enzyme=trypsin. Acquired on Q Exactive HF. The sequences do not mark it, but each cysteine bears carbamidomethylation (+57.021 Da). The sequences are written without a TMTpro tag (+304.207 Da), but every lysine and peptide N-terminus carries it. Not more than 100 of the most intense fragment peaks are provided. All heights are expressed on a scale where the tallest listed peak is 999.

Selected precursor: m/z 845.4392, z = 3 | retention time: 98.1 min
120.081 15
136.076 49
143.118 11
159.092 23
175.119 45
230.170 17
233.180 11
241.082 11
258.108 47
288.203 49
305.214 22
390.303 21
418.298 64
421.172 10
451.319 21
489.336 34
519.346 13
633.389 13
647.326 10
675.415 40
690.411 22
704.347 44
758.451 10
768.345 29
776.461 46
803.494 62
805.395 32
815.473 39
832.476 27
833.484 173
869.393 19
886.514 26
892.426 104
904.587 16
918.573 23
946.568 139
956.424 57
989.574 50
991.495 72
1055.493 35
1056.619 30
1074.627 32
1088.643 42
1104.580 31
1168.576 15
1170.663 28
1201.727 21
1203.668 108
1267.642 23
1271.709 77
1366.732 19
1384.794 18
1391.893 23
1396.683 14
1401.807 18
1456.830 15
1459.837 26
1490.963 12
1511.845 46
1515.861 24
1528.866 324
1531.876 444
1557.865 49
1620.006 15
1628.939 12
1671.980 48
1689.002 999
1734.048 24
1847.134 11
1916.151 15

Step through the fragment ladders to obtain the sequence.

Precursor m/z = 845.4392, charge = 3+, neutral mass = 2533.296 Da.

The y series is read from the C-terminus and starts from water plus a proton (19.018):
y1 175.119: +156.101 = R
y ion 768.345: +593.226 = unidentified residues
y ion 869.393: +101.048 = T
y ion 956.424: +87.031 = S
y ion 1055.493: +99.069 = V
y ion 1168.576: +113.083 = L/I
From the final y ion to the full peptide (MH+): 1365.73 = unidentified residues

b series (read from the N-terminus; start 1.007, a proton):
b1 418.298: +417.291 = L/I with the terminal +304.21
b2 489.336: +71.038 = A
b3 675.415: +186.079 = W
b4 776.461: +101.046 = T
b5 833.484: +57.023 = G
b6 946.568: +113.084 = L/I
b7 1074.627: +128.059 = Q
b8 1203.668: +129.041 = E
b9 1366.732: +163.064 = Y

From these steps alone: LAWTGLQEYLVST[593.226]R. Leu and Ile weigh the same, so both are written L.

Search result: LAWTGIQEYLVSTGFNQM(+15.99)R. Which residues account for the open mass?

GFNQM(+15.99) accounts for the 593.226 gap (calc. 593.227).
Whole peptide: calculated 2533.296 Da, measured 2533.296.

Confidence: 99%
Peak labels:
175.119 → y1
768.345 → y6
869.393 → y7
956.424 → y8
1055.493 → y9
1168.576 → y10
418.298 → b1
489.336 → b2
675.415 → b3
776.461 → b4
833.484 → b5
946.568 → b6
1074.627 → b7
1203.668 → b8
1366.732 → b9
647.326 → y5-CH4SO
704.347 → y6-CH4SO
805.395 → y7-CH4SO
892.426 → y8-CH4SO
991.495 → y9-CH4SO
1104.580 → y10-CH4SO
1267.642 → y11-CH4SO
1396.683 → y12-CH4SO
758.451 → b4-H2O
815.473 → b5-H2O
1056.619 → b7-H2O
390.303 → a1
918.573 → a6
421.172 → QEY internal
120.081 → imm(F)
136.076 → imm(Y)
159.092 → imm(W)
305.214 → whole tag